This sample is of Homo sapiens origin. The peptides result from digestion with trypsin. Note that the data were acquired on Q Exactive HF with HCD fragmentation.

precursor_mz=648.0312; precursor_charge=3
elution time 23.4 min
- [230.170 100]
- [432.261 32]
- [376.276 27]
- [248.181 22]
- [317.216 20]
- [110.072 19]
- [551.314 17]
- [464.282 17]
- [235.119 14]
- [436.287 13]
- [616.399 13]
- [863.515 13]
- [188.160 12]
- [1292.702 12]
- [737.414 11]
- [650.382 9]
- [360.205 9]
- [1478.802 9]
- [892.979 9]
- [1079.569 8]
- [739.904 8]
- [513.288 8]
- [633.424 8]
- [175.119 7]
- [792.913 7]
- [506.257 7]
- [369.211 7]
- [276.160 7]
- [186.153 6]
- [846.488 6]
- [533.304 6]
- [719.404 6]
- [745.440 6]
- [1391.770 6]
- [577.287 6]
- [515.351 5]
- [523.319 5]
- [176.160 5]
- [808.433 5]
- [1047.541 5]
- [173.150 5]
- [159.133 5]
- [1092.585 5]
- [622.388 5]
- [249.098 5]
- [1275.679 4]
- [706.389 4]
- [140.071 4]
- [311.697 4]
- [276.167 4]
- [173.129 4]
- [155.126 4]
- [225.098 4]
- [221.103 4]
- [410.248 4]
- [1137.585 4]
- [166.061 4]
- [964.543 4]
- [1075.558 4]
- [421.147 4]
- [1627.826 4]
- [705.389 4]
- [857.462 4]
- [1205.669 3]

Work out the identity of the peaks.
376.28 y1, 633.42 y3, 317.22 y3++, 863.52 y5, 432.26 y5++, 1092.59 y7, 1205.67 y8, 1292.70 y9, 1391.77 y10, 1478.80 y11, 739.90 y11++, 808.43 y12++, 464.28 b2, 551.31 b3, 276.16 b3++, 650.38 b4, 737.41 b5, 369.21 b5++, 964.54 b7, 1079.57 b8, 515.35 y2-NH3, 616.40 y3-NH3, 745.44 y4-NH3, 846.49 y5-NH3, 1075.56 y7-NH3, 1275.68 y9-NH3, 533.30 b3-H2O, 719.40 b5-H2O, 360.21 b5-H2O++, 436.29 a2, 523.32 a3, 622.39 a4, 225.10 internal-HS, 110.07 Imm-H, 230.17 intact tag

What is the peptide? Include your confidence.
  (+229.16)-PHSVSLNDTETRK(+229.16)	confident

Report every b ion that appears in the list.
b2, b3, b4, b5, b7 and b8.

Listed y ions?
y1, y3, y5, y7, y8, y9, y10, y11 and y12.

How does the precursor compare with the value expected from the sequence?
Compared with the calculated m/z (648.0301), the error amounts to +1.7 ppm.